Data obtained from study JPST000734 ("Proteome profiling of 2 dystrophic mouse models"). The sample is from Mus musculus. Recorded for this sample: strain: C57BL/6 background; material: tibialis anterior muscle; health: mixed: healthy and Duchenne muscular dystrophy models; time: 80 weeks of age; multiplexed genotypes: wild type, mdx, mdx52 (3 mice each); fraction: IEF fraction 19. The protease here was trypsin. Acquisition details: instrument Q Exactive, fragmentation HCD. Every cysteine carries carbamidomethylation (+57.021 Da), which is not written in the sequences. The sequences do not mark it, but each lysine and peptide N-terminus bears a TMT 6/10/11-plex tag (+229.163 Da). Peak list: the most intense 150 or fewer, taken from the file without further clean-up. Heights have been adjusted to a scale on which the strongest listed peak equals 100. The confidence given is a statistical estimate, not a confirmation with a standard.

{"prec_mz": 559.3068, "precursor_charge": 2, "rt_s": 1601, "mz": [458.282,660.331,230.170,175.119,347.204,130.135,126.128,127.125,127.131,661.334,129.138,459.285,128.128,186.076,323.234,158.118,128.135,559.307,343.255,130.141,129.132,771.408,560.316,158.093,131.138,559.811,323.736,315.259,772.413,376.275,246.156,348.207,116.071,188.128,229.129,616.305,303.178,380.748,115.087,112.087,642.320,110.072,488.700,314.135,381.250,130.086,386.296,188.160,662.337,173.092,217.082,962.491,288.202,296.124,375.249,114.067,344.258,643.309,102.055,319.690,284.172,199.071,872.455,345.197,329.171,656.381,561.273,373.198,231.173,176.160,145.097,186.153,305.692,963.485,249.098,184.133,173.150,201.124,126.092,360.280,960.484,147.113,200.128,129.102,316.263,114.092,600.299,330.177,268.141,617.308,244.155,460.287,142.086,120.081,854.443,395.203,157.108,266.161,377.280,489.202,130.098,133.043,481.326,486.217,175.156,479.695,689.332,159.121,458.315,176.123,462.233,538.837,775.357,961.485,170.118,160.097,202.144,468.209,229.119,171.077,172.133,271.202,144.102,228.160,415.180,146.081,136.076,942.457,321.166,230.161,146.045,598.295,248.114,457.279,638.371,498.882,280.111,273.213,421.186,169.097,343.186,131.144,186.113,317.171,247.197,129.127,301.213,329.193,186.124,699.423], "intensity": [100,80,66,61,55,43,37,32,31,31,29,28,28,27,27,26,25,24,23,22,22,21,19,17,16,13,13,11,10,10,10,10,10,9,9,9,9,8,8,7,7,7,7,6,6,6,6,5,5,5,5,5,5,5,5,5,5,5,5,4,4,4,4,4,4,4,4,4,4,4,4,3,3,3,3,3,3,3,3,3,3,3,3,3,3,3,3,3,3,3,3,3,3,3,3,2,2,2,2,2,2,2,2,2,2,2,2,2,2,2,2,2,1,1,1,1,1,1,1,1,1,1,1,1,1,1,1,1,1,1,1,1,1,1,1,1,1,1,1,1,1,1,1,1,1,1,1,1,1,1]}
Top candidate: LDPTDTAR - 99%
Monoisotopic mass: 1116.5978 Da; Mass error: +1.1 ppm; Intensity explained: 72%; Backbone bonds with an ion: 6 of 7; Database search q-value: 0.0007; Protein match: Cytosolic iron-sulfur assembly component 3 (Ciao3, Q7TMW6); Protein positions: 130-137; Organism: Mus musculus; Order not shown by the fragments: P3-T4
Labelled peaks:
112.087 → imm(R-NH3)
126.128 → reporter
127.125 → reporter
127.131 → reporter
128.128 → reporter
128.135 → reporter
129.127 → reporter
129.132 → reporter
129.138 → reporter
130.135 → reporter
130.141 → reporter
131.138 → reporter
131.144 → reporter
145.097 → int. TA-CO
157.108 → y1-H2O
158.093 → y1-NH3
173.092 → int. TA
175.119 → y1
176.123 → y1 isotope
199.071 → int. TD-H2O
217.082 → int. TD
229.129 → y2-NH3
230.170 → intact tag
231.173 → intact tag isotope
246.156 → y2
296.124 → int. DPT-H2O
314.135 → int. DPT
315.259 → a1
316.263 → a1 isotope
329.193 → y3-H2O
343.255 → b1
344.258 → b1 isotope
347.204 → y3
348.207 → y3 isotope
415.180 → int. PTDT
458.282 → b2
459.285 → b2 isotope
460.287 → b2 2nd isotope
462.233 → y4
486.217 → int. PTDTA
559.307 → p 2+
559.811 → p 2+ isotope
560.316 → p 2+ 2nd isotope
638.371 → b4-H2O
642.320 → y6-H2O
643.309 → y6-NH3
656.381 → b4
660.331 → y6
661.334 → y6 isotope
662.337 → y6 2nd isotope
771.408 → b5
772.413 → b5 isotope
775.357 → y7
854.443 → b6-H2O
872.455 → b6